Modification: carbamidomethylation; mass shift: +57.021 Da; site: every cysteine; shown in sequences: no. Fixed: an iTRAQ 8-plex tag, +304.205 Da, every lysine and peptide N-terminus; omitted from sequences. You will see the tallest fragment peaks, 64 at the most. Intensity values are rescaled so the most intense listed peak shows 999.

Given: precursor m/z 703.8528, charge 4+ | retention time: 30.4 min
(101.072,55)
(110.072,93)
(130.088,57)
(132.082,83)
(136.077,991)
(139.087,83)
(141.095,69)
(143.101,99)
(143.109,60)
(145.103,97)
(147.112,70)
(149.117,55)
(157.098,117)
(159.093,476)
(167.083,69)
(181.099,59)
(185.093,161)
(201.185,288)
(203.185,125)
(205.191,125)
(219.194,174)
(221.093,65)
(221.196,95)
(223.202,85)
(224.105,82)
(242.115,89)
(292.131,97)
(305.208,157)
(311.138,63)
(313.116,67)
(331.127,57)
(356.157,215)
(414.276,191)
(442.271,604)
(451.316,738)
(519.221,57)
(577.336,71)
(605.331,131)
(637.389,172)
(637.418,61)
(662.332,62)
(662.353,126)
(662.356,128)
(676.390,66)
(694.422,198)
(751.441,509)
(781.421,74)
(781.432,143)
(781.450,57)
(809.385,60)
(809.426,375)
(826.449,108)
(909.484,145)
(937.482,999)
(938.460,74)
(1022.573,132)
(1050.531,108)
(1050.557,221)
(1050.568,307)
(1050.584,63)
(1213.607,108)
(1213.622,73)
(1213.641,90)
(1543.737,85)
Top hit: HYGFQLYQSDPSGNYGGWK (confidence 0.99)
Modifications: only the fixed ones
Monoisotopic mass: 2811.3866 Da
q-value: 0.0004
From protein: Proteasome subunit alpha type (PSMA4, A0ABI7XE94)
Taxon: Felis catus
Neutral mass: 2811.382 Da
Matched peaks:
101.072: imm. Q
110.072: imm. H
136.077: imm. Y
157.098: int(PS-28)
159.093: imm. W
185.093: int(PS)
221.093: int(YG)
242.115: int(PSG)
292.131: int(YQ)
356.157: int(PSGN)
414.276: a1
442.271: b1
451.316: y1
519.221: int(PSGNY)
577.336: a2
605.331: b2
637.389: y2
662.353: b8-18^2
662.356: b3
694.422: y3
751.441: y4
781.432: a4
809.426: b4
909.484: a5
937.482: b5
938.460: y14^2
1022.573: a6
1050.568: b6
1213.622: b7
1543.737: b10

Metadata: Sample from Felis catus. Conditions of this sample: time: 7 days post-infection. The protease used was trypsin. Instrument for these spectra: TripleTOF 5600.